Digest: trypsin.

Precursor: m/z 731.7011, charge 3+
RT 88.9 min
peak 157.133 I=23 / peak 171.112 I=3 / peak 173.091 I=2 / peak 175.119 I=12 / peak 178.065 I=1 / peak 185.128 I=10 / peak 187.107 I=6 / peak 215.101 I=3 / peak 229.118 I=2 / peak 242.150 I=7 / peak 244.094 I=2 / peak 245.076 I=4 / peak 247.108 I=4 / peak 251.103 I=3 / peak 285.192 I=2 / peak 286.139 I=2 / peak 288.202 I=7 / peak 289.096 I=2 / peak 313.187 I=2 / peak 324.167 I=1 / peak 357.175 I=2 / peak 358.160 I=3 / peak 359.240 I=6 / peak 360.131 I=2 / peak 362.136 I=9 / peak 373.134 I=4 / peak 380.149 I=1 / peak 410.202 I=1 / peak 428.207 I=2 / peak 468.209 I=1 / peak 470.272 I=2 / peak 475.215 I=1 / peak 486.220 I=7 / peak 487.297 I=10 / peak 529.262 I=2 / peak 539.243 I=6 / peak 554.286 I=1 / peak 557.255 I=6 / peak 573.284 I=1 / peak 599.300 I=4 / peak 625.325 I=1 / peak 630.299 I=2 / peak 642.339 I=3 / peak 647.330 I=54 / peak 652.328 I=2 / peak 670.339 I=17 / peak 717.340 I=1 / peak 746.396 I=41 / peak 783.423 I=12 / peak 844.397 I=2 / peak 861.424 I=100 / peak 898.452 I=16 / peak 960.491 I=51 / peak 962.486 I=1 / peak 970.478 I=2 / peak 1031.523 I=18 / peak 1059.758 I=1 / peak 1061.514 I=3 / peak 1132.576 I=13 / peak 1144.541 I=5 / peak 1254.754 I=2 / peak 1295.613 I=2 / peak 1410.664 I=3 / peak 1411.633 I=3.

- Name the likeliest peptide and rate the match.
  ALGADEIIDYTAVDVC(cam)QALR (99%)

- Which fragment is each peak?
  y7: 861.42
y5: 647.33
y8: 960.49
y6: 746.40
a2: 157.13
y9: 1031.52
b7: 670.34
b9: 898.45
y10: 1132.58
y1: 175.12
b8: 783.42
b2: 185.13
y4: 487.30
y2: 288.20
b3: 242.15
b6: 557.26
b6-H2O: 539.24
y3: 359.24
internal-VD-CO: 187.11
b11-H2O: 1144.54
internal-DE: 245.08
internal-GADE: 373.13
internal-VD: 215.10
internal-LG: 171.11
internal-DEI: 358.16
y12: 1410.66
b10: 1061.51
internal-ID: 229.12
a6: 529.26
b7-H2O: 652.33
y7-NH3: 844.40
internal-C(cam)Q: 289.10
y5-NH3: 630.30
internal-TA: 173.09
internal-AVD: 286.14
internal-GAD: 244.09
internal-LGAD: 357.18
b4: 313.19
y4-NH3: 470.27
internal-C(cam)QA: 360.13
a4: 285.19
y5++: 324.17
b5-H2O: 410.20

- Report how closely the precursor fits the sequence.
  The theoretical m/z is 731.7001, which gives an error of +1.4 ppm.